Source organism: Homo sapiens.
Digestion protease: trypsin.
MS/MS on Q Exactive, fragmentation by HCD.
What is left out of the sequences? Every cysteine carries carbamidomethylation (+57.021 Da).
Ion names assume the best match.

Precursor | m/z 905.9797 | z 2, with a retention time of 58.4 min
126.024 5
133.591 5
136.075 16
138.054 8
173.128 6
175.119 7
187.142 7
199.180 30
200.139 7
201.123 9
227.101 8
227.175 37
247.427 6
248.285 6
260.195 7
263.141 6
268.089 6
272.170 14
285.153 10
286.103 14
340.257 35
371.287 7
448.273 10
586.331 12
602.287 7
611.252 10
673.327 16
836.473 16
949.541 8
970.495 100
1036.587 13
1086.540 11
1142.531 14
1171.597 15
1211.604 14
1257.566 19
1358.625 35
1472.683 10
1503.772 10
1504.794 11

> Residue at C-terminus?
Arginine, R.

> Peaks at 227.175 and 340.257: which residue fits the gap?
The match is leucine or isoleucine (L/I): gap 113.082, residue mass 113.084.

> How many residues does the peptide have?
The peptide has 17 residues.

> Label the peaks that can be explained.
int TV-CO 173.128, y1+ 175.119, a2+ 199.180, int TV 201.123, b2+ 227.175, y2+ 272.170, b3+ 340.257, y6+ 673.327, y9+ 970.495, y11+ 1142.531, y12+ 1257.566, y13+ 1358.625

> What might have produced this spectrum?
{"IILLTDGDPTVGETNPR": "99%"}